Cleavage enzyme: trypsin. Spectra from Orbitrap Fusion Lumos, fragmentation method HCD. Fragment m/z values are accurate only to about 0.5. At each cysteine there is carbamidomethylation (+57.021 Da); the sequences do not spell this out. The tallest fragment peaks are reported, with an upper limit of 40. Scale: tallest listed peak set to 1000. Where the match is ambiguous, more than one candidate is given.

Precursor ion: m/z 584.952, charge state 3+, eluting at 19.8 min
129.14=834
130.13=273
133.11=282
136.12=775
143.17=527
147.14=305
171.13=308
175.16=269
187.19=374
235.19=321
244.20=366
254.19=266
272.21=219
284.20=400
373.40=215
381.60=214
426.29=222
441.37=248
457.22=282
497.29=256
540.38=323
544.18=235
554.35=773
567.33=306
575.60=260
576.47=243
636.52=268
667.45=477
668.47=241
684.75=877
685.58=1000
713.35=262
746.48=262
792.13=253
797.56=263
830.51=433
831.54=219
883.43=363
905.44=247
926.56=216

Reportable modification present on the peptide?
Yes. Modification entry: oxidation on M6.

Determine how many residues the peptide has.
The peptide is 15 residues long.

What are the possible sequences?
KLSEGM[Oxidation]TCYLGNVHK
Assignment confidence: 99%
Competing matches: none

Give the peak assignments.
129.14: y_1-H2O+
136.12: imm Y
147.14: y_1+
284.20: y_2+
373.40: b_7-H2O++
441.37: b_4-NH3+
497.29: y_4+
544.18: b_9++
554.35: y_5+
667.45: y_6+
668.47: y_6+ isotope
830.51: y_7+
831.54: y_7+ isotope
905.44: b_8-H2O+

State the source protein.
Uncharacterized protein (A0A913XGR2), residues 161 to 175.

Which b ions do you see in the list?
b9.